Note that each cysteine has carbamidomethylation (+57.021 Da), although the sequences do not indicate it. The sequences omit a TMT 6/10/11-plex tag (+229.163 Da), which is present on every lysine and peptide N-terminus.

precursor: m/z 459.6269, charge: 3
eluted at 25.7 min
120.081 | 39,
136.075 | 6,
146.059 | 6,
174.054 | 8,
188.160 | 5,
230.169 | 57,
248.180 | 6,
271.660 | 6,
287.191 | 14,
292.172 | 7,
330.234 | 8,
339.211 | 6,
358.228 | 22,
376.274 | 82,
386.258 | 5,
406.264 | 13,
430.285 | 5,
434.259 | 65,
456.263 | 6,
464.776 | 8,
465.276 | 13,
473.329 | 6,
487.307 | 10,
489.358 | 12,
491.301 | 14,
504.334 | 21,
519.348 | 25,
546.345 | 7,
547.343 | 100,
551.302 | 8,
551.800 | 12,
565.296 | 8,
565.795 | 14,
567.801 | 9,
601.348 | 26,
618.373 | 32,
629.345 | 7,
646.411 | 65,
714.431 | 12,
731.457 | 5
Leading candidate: GFIVINQK (prob. 99%)
Theoretical neutral mass: 1375.8593 Da
Precursor mass error: -0.3 ppm
Bond coverage: 7 of 7
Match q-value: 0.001
Order not fixed by the main ion series: none
Annotated peaks: 376.274: y1; 504.334: y2; 618.373: y3; 731.457: y4; 287.191: b1; 434.259: b2; 547.343: b3; 646.411: b4; 487.307: y2-NH3; 601.348: y3-NH3; 714.431: y4-NH3; 406.264: a2; 519.348: a3; 120.081: imm. F; 230.169: intact tag

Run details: Biological source: Gallus gallus. The sample: strain: specific-pathogen-free chicken; material: bursa of Fabricius; fraction: 5. Digest: trypsin. The peptide ions were fragmented by HCD; the mass spectrometer was Q Exactive Plus.